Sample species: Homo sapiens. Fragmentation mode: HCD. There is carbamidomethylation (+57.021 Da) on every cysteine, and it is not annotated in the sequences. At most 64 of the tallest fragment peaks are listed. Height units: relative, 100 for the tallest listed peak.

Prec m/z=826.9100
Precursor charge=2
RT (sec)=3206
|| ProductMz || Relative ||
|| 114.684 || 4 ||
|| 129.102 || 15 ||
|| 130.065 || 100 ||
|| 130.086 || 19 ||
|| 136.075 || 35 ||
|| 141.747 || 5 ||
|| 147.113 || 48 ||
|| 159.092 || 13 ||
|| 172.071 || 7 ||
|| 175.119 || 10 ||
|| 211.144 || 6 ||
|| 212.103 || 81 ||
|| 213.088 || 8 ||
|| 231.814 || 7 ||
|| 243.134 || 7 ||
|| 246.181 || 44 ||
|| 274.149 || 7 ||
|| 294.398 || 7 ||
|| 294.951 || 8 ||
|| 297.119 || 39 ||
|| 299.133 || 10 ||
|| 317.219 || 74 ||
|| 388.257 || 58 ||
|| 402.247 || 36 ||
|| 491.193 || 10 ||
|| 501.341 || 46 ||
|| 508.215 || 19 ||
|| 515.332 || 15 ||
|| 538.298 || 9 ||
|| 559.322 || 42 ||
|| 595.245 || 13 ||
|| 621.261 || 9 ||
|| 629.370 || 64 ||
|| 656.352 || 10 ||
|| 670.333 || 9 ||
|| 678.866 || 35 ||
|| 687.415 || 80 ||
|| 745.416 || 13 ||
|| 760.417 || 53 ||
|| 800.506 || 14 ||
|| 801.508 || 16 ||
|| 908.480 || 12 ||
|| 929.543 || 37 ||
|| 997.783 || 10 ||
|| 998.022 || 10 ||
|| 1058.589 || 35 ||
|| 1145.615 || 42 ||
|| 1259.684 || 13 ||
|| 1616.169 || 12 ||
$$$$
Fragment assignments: y1-H2O (129.10), y1-NH3 (130.09), y1 (147.11), imm W (159.09), internal NP (212.10), internal EI (243.13), y2 (246.18), b3 (297.12), internal PNS (299.13), y3 (317.22), y4 (388.26), b5-NH3 (491.19), y5 (501.34), b5 (508.22), b6 (595.25), y12++ (678.87), y6 (687.42), y7 (800.51), y8 (929.54), y9 (1058.59), y10 (1145.62), y11 (1259.68)
Potential peptides: {"[-17.0265]-QANPNSEEIWLAAVK": "90%"}
Modified residues: cyclisation to pyroglutamate on the N-terminus
Monoisotopic mass: 1651.8206 Da
Share of listed intensity explained: 59%
Protein match: Pre-mRNA-processing factor 6 (PRPF6, O94906)
Protein's organism: Homo sapiens
Measured neutral mass: 1651.805 Da
Order not fixed by the main ion series: Q1-N3